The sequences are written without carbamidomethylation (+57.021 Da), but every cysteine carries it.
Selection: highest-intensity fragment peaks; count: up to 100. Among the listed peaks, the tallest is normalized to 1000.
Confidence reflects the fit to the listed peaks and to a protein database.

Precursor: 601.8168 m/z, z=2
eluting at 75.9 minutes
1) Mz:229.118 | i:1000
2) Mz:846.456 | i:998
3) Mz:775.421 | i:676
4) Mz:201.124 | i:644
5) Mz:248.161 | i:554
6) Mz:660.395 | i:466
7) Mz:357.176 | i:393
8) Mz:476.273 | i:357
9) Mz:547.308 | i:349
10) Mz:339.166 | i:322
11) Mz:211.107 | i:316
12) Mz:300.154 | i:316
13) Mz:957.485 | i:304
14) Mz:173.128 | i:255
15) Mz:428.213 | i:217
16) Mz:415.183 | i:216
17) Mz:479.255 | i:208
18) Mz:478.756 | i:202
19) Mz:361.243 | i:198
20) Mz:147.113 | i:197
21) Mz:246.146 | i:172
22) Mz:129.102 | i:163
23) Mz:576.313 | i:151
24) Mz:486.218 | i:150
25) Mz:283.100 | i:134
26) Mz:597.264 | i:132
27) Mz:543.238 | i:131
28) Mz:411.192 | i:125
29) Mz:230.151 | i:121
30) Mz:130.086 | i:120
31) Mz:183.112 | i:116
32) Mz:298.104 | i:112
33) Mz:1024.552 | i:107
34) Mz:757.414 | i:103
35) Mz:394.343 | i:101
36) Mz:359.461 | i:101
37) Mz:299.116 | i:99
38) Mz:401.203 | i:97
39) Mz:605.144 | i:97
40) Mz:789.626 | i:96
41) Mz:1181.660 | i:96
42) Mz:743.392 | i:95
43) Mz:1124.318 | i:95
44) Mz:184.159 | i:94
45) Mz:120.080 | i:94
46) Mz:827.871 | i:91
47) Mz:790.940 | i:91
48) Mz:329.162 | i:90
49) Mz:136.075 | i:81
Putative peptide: (+27.99)-SLQADLADITK (prob. 90%)
Mods: formylation on the N-terminus
Calculated mass: 1201.6190 Da
Share of listed intensity explained: 77%
Bonds covered: 9 of 10
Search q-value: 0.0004
Precursor neutral mass: 1201.619 Da
Identified fragments:
mz,ion
129.102,y1-H2O
130.086,y1-NH3
147.113,y1
201.124,a2
211.107,b2-H2O
229.118,b2
230.151,y2-H2O
248.161,y2
300.154,int(ADL)
339.166,b3-H2O
357.176,b3
361.243,y3
401.203,int(ADIT)
411.192,b4-NH3
415.183,int(DLAD)
428.213,b4
476.273,y4
478.756,y9-H2O++
479.255,y9-NH3++
543.238,b5
547.308,y5
660.395,y6
757.414,y7-H2O
775.421,y7
846.456,y8
957.485,y9-NH3

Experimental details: Material from Mus musculus was analysed. Sample conditions: strain: CD-1 IGS. Enzyme used for proteolysis: trypsin. The instrument in this experiment was Orbitrap Fusion.